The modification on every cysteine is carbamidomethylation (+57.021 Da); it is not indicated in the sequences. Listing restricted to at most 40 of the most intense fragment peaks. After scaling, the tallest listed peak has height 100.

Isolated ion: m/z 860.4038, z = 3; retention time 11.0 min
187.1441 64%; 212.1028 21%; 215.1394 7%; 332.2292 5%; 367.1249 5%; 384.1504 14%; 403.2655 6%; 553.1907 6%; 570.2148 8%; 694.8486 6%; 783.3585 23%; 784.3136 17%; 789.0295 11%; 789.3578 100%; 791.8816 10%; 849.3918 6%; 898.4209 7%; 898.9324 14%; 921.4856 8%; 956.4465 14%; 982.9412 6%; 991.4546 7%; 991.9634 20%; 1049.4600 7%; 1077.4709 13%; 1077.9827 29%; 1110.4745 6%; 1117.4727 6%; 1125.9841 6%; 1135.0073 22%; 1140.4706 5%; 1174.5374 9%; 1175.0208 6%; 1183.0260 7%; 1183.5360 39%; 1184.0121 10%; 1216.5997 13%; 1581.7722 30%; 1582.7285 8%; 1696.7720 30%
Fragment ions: 332.23 y3, 403.27 y4, 921.49 y9, 1216.60 y12, 1581.77 y16, 1696.77 y17, 898.42 y18^2, 991.45 y20^2, 1077.47 y22^2, 1183.03 y24^2, 215.14 b2, 982.94 y20-17^2, 1125.98 y23-17^2, 1174.54 y24-17^2, 187.14 a2, 384.15 internal PNGD, 570.21 internal PNGDAD
Possible identities:
#1 TIPNGDADVDGNGHGTHCSGTIAGKK - 90%
Mods: only the fixed ones
Calculated mass: 2578.1830 Da
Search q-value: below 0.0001

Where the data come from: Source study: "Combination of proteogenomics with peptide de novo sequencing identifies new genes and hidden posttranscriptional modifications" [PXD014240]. Material from Sordaria macrospora was analysed. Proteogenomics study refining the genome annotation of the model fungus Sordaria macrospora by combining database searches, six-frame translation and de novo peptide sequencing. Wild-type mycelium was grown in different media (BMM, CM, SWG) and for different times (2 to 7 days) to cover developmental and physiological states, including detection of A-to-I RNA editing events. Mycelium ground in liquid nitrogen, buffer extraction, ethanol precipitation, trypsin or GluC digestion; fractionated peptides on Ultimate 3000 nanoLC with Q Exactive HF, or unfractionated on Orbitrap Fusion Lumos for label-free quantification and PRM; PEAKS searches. Peptides were generated by digestion with trypsin.